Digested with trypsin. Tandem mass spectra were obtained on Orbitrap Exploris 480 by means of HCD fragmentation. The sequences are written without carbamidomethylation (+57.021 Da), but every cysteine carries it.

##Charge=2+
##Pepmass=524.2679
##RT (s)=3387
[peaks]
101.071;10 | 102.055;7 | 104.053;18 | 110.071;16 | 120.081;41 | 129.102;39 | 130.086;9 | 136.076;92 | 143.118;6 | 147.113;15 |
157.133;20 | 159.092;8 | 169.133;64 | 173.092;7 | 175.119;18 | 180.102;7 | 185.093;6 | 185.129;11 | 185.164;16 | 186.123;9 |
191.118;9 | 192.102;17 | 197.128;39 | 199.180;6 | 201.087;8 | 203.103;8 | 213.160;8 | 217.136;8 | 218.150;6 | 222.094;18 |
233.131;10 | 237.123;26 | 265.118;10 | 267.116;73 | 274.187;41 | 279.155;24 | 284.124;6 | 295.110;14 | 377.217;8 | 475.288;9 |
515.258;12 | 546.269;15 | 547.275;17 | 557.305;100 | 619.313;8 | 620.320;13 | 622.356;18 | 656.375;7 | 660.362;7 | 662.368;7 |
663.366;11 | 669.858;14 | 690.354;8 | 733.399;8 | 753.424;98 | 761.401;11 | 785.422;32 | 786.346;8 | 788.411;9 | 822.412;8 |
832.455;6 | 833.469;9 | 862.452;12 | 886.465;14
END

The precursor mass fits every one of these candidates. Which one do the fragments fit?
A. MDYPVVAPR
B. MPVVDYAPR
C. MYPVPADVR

The answer is MYPVPADVR, option C. b and y ion matches: 1 for A, 1 for B and 8 for C.

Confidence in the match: 99%
Peak annotations:
- 104.053: M immonium
- 136.076: Y immonium
- 169.133: internal-PV-CO
- 175.119: y1
- 197.128: internal-PV
- 267.116: a2
- 274.187: y2
- 279.155: y5^2+
- 284.124: internal-PAD
- 295.110: b2
- 377.217: y7^2+
- 515.258: p-H2O^2+
- 557.305: y5
- 656.375: y6
- 753.424: y7